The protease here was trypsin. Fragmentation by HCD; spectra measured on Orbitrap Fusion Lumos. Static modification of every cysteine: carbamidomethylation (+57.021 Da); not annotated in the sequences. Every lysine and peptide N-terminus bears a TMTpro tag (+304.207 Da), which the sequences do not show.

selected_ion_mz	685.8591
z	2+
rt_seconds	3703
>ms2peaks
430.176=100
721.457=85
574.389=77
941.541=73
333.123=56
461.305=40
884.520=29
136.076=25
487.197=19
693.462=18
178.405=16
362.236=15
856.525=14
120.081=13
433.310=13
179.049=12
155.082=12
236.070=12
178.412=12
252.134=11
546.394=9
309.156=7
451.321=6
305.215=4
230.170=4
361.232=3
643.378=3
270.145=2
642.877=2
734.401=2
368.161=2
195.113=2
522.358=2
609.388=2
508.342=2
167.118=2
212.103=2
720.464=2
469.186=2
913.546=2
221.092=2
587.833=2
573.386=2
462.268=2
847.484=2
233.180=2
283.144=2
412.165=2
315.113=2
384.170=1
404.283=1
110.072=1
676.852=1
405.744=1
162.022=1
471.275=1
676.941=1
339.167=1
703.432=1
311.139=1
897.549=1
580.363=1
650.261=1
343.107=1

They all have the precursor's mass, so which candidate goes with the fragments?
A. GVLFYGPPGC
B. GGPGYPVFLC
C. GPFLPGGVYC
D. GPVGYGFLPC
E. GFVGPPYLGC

GVLFYGPPGC, option A. Matches (b and y ions) = 12 for A, 2 for B, 2 for C, 2 for D and 3 for E.

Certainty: almost certain
Identified fragments:
- F immonium, 120.08
- Y immonium, 136.08
- int. GP, 155.08
- int. PP-CO, 167.12
- y1, 179.05
- int. PP, 195.11
- int. YG, 221.09
- y2, 236.07
- int. GPP, 252.13
- int. FY-CO, 283.14
- cleaved tag, 305.22
- int. GPPG, 309.16
- int. FY, 311.14
- y3-H2O, 315.11
- y3, 333.12
- b1, 362.24
- int. FYG, 368.16
- y4-H2O, 412.17
- y4, 430.18
- a2, 433.31
- b2, 461.31
- y5, 487.20
- a3, 546.39
- b3, 574.39
- y6, 650.26
- prec-H2O++, 676.85
- a4, 693.46
- b4, 721.46
- a5, 856.53
- b5, 884.52
- a6, 913.55
- b6, 941.54